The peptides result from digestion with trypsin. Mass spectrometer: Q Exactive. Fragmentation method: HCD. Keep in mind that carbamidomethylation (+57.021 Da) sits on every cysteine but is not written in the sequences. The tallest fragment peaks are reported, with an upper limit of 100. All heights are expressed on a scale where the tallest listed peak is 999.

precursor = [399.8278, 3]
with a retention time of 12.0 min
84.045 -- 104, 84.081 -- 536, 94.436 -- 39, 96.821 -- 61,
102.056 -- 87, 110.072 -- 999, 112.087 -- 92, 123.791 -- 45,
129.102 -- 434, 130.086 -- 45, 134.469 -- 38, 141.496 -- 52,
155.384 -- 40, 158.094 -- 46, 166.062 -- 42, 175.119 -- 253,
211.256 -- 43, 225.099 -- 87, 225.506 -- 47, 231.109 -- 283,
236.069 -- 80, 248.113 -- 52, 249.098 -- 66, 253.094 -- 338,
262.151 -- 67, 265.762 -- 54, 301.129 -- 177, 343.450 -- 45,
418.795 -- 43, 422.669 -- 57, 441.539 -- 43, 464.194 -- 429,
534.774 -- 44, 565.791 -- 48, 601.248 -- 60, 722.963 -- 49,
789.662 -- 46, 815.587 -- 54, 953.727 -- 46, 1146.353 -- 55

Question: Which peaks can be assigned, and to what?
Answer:
y1 175.119
y3 464.194
y4 601.248
y4^2 301.129
y7^2 422.669
b2 253.094
y1-17 158.094
a2 225.099
immonium E-18 84.045
immonium E 102.056
immonium H 110.072
immonium R-17 112.087

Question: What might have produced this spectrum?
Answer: {"DHTGGEHCER": 0.98}

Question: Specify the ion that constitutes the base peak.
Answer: You are looking at immonium H at m/z 110.072, which corresponds to the immonium ion of histidine.

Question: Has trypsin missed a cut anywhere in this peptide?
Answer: No missed sites.